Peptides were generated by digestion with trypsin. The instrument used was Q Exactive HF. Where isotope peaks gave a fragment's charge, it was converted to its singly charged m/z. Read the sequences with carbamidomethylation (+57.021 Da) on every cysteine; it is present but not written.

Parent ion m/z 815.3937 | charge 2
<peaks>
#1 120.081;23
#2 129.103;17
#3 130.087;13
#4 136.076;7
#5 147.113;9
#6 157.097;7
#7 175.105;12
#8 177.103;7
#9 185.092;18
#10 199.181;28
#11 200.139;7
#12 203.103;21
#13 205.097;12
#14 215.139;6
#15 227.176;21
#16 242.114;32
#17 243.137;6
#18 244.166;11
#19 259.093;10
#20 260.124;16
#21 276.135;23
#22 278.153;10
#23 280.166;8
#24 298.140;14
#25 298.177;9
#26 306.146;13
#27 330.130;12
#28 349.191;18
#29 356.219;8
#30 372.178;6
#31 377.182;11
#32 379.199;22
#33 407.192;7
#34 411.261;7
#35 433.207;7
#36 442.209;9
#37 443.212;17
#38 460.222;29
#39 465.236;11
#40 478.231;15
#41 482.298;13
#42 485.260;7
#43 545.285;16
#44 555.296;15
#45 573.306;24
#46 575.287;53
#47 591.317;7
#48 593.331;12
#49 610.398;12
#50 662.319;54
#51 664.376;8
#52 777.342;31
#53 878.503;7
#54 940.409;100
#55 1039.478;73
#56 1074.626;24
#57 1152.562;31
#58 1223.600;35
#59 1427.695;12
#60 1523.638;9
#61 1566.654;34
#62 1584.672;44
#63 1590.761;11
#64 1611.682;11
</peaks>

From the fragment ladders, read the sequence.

For precursor m/z 815.3937 and charge 2+: neutral mass 1628.773 Da.

Reading the y ions from the C-terminus, with water plus a proton (19.018) as the start:
y1 147.113: +128.095 = K
y2 278.153: +131.040 = M
y3 349.191: +71.038 = A
y5 575.287: +226.096 = possibly E + P
y6 662.319: +87.032 = S
y7 777.342: +115.023 = D
y8 940.409: +163.067 = Y
y9 1039.478: +99.069 = V
y11 1223.600: +184.122 = possibly A + L/I
y13 1427.695: +204.095 = possibly F + G
Difference between MH+ and the last y ion: 202.09 = possibly A + M, or T + T

b ladder, read from the N-terminal end, beginning with a proton (1.007):
b2 203.103: +202.096 = possibly A + M, or T + T
b3 260.124: +57.021 = G
b4 407.192: +147.068 = F
b5 478.231: +71.039 = A
b6 591.317: +113.086 = L/I
b? 1152.562: +561.245 = a gap (residues unknown)

b 1152.562 plus y 575.287 differs from the neutral mass plus two protons by 97.06 = P
b 1152.562 plus y 349.191 differs from the neutral mass plus two protons by 129.03 = E

Together the steps give <gap 202.096>GFALVYDSPEAMK, with each open stretch written as its mass. Leu and Ile weigh the same, so both are written L.

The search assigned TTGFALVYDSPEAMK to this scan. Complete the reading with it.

- TT: calculated 202.095, observed 202.096
The peptide's calculated mass is 1628.776 Da.

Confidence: 99%
Fragment ions: 147.11 (y1); 278.15 (y2); 349.19 (y3); 575.29 (y5); 662.32 (y6); 777.34 (y7); 940.41 (y8); 1039.48 (y9); 1223.60 (y11); 1427.70 (y13); 203.10 (b2); 260.12 (b3); 407.19 (b4); 478.23 (b5); 591.32 (b6); 1152.56 (b11); 129.10 (y1-H2O); 130.09 (y1-NH3); 185.09 (b2-H2O); 242.11 (b3-H2O); 460.22 (b5-H2O); 573.31 (b6-H2O); 175.11 (a2); 379.20 (a4); 177.10 (int. GF-CO); 205.10 (int. GF); 276.14 (int. GFA); 298.14 (int. PEA); 306.15 (int. TGF); 377.18 (int. TGFA); 120.08 (imm. F); 136.08 (imm. Y)